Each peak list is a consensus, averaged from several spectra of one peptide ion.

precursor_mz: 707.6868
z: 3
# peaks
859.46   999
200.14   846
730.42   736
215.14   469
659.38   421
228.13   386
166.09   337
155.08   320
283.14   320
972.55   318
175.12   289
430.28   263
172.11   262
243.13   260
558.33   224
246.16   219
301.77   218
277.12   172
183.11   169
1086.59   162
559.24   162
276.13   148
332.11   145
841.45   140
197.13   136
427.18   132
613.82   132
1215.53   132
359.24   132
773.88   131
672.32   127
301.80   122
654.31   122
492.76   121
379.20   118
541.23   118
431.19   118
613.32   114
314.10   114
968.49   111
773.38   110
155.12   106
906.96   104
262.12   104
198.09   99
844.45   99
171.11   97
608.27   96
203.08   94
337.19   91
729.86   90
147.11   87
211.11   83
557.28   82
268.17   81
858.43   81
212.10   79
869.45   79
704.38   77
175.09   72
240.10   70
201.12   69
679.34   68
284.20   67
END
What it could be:
1. NLDDTIF(deam)NTNIEATQAIAR (0.99)
Modified residues: deamidation on F7 | Formula: C90H145N25O34 | Calculated mass: 2120.0386 Da | Intensity explained: 57% | Source protein: Ribonuclease G (rng, P0A9J0) | Location: 315-333 | Taxon: Escherichia coli
Peak labels: 859.46 = y8; 200.14 = a2; 730.42 = y7; 215.14 = internal TI; 659.38 = y6; 228.13 = b2; 972.55 = y9; 175.12 = y1; 430.28 = y4; 243.13 = internal IE; 558.33 = y5; 246.16 = y2; 1086.59 = y10; 559.24 = b5; 332.11 = internal DDT; 841.45 = y8-H2O; 197.13 = internal TI-H2O; 359.24 = y3; 672.32 = b6; 654.31 = b6-H2O; 541.23 = b5-H2O; 314.10 = internal DDT-H2O; 211.11 = b2-NH3

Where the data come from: Sampled organism(s): Escherichia coli. Acquired with HCD fragmentation.